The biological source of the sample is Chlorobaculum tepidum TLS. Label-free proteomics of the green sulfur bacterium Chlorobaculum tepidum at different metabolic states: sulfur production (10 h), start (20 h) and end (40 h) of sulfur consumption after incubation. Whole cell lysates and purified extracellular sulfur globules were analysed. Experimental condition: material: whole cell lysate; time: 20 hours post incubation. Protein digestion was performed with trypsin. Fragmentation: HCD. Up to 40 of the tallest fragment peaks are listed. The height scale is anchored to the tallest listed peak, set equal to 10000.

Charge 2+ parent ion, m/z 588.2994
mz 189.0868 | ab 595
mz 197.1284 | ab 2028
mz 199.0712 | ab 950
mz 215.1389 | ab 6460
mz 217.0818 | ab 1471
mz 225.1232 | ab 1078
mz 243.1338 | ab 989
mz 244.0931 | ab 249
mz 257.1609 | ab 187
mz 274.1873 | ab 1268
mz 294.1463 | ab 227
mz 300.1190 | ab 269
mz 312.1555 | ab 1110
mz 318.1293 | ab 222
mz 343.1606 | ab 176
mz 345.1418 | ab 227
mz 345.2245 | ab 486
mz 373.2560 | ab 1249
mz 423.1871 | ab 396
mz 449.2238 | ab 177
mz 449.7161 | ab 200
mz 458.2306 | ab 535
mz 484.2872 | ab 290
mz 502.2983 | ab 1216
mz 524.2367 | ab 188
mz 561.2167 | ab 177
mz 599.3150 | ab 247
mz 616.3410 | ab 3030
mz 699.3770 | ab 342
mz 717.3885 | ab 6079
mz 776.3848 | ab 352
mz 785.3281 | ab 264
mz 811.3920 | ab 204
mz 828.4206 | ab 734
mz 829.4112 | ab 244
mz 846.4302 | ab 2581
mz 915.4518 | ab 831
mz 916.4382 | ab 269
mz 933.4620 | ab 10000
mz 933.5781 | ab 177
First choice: ELSETNEVVR [99%]
Monoisotopic mass: 1174.5830 Da
Backbone bonds with an ion: 7 of 9
Source protein: DNA polymerase III subunit gamma/tau (dnaZX, Q8KCT6)
Ion assignments:
mz 189.0868 | ab 595 | ann internal SE-CO
mz 197.1284 | ab 2028 | ann ?
mz 199.0712 | ab 950 | ann internal SE-H2O
mz 215.1389 | ab 6460 | ann a2
mz 217.0818 | ab 1471 | ann internal SE
mz 225.1232 | ab 1078 | ann b2-H2O
mz 243.1338 | ab 989 | ann b2
mz 244.0931 | ab 249 | ann internal NE
mz 257.1609 | ab 187 | ann y2-NH3
mz 274.1873 | ab 1268 | ann y2
mz 294.1463 | ab 227 | ann ?
mz 300.1190 | ab 269 | ann internal SET-H2O
mz 312.1555 | ab 1110 | ann b3-H2O
mz 318.1293 | ab 222 | ann internal SET
mz 343.1606 | ab 176 | ann internal NEV
mz 345.1418 | ab 227 | ann internal ETN
mz 345.2245 | ab 486 | ann ?
mz 373.2560 | ab 1249 | ann y3
mz 423.1871 | ab 396 | ann ?
mz 449.2238 | ab 177 | ann ?
mz 449.7161 | ab 200 | ann ?
mz 458.2306 | ab 535 | ann y8-H2O^2+
mz 484.2872 | ab 290 | ann y4-H2O
mz 502.2983 | ab 1216 | ann y4
mz 524.2367 | ab 188 | ann ?
mz 561.2167 | ab 177 | ann ?
mz 599.3150 | ab 247 | ann y5-NH3
mz 616.3410 | ab 3030 | ann y5
mz 699.3770 | ab 342 | ann y6-H2O
mz 717.3885 | ab 6079 | ann y6
mz 776.3848 | ab 352 | ann ?
mz 785.3281 | ab 264 | ann b7-H2O
mz 811.3920 | ab 204 | ann ?
mz 828.4206 | ab 734 | ann y7-H2O
mz 829.4112 | ab 244 | ann y7-NH3
mz 846.4302 | ab 2581 | ann y7
mz 915.4518 | ab 831 | ann y8-H2O
mz 916.4382 | ab 269 | ann y8-NH3
mz 933.4620 | ab 10000 | ann y8
mz 933.5781 | ab 177 | ann ?